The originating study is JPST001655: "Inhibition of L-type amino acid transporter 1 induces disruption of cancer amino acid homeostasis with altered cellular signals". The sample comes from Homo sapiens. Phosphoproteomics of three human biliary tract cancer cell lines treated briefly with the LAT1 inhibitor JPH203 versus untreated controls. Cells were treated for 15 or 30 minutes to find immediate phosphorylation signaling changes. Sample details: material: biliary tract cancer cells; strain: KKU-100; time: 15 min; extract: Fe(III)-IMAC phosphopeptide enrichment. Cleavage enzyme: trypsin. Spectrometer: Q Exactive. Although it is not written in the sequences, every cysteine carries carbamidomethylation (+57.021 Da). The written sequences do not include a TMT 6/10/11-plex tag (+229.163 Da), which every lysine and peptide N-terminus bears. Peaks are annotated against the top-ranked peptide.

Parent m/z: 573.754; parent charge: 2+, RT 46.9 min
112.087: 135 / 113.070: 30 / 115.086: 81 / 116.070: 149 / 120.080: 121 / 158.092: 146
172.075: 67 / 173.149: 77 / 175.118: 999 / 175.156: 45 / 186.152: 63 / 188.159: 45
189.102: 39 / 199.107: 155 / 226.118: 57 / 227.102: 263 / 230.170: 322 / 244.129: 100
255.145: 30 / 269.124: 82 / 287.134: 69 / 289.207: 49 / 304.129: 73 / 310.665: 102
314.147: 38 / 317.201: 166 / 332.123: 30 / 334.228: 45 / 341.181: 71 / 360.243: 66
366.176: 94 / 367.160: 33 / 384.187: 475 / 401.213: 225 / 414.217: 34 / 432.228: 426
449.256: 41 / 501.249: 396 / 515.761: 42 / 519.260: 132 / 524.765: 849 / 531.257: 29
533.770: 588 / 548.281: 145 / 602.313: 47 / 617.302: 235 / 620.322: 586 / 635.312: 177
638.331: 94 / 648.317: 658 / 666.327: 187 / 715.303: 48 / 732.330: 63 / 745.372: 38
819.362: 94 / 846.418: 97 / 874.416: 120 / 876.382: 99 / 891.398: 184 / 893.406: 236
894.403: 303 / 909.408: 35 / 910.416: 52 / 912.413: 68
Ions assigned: 175.12 (y(1)), 401.21 (y(3)), 548.28 (y(4)), 317.20 (b(1)), 432.23 (b(2)), 158.09 (y(1)-NH3), 287.13 (y(2)-NH3), 384.19 (y(3)-NH3), 531.26 (y(4)-NH3), 617.30 (y(5)-H3PO4), 732.33 (y(6)-H3PO4), 414.22 (b(2)-H2O), 501.25 (b(3)-H3PO4), 648.32 (b(4)-H3PO4), 745.37 (b(5)-H3PO4), 874.42 (b(6)-H3PO4), 289.21 (a(1)), 524.77 (prec-H3PO4++), 199.11 (int(PE-CO)), 227.10 (int(PE)), 112.09 (R-NH3 immonium), 120.08 (F immonium), 230.17 (intact tag)
Candidate peptides: {"SDS[Phospho]FPER": "secure, 99%"}
Mods: phosphorylation on S3
Calculated monoisotopic mass: 1145.4957 Da
Explained intensity: 57%
From protein: Negative elongation factor E (NELFE, P18615)
Organism: Homo sapiens
Order taken from the database: P5-E6